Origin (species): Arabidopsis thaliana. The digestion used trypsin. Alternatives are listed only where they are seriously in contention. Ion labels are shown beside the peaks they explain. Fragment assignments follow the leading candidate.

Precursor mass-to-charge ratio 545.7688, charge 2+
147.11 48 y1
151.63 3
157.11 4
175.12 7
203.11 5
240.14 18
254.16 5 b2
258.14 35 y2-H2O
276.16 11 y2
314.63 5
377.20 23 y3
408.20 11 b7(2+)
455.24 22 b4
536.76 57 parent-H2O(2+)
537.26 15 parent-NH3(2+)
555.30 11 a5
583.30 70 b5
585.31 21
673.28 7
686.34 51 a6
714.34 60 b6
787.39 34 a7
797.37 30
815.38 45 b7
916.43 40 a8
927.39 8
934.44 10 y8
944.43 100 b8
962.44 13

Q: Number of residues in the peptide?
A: Its length is 9 residues.

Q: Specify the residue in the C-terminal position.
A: It is lysine (K).

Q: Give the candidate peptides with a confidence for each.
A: RPSNQMTEK
Assignment confidence: 99%

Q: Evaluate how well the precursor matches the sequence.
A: The error is -0.6 ppm, given a calculated m/z of 545.7691.

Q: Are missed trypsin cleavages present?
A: No missed sites.

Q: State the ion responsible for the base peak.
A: Ion: b8. m/z: 944.43. Corresponds to the first 8 residues (RPSNQMTE), charge 1+.